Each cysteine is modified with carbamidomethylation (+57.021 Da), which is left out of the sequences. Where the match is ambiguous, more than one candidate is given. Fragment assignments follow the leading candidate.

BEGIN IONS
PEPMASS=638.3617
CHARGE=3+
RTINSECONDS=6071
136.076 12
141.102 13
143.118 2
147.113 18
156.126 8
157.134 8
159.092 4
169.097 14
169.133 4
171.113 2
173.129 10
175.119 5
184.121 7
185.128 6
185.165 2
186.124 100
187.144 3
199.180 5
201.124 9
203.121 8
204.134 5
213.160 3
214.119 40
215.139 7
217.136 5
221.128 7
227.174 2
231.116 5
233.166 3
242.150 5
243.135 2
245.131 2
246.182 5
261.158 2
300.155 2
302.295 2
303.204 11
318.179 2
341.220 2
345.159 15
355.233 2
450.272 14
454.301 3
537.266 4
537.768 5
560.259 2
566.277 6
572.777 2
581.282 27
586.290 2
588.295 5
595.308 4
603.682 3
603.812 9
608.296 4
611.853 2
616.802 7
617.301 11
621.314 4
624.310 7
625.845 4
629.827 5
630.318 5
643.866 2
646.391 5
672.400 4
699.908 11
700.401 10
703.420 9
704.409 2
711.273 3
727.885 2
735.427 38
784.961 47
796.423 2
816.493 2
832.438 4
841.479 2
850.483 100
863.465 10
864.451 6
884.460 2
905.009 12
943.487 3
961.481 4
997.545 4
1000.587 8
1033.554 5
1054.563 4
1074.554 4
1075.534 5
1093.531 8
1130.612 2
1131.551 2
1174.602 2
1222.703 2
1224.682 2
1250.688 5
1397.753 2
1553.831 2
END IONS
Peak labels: 147.113 -> y1, 246.182 -> y2, 303.204 -> y3, 450.272 -> y4, 646.391 -> y6, 703.420 -> y7, 816.493 -> y8, 1000.587 -> y10, 699.908 -> y13++, 735.427 -> y14++, 784.961 -> y15++, 850.483 -> y16++, 214.119 -> b2, 345.159 -> b3, 841.479 -> y16-H2O++, 186.124 -> a2, 143.118 -> int(VA-CO), 157.134 -> int(AL-CO), 171.113 -> int(VA), 173.129 -> int(SL-CO), 185.128 -> int(AL), 201.124 -> int(SL), 203.121 -> int(VM-CO), 231.116 -> int(VM)
Peptide: NVMVALREPSLGPVFGVK
How sure: 99%
Formula: C87H145N23O23S
Precursor error: +1.5 ppm
Share of listed intensity explained: 57%
Bonds covered: 12 of 17
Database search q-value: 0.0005
Residues the ladder does not order: N1-V2, L6-E8, P9-S10, P13-V14

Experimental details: The enzyme used for digestion was trypsin.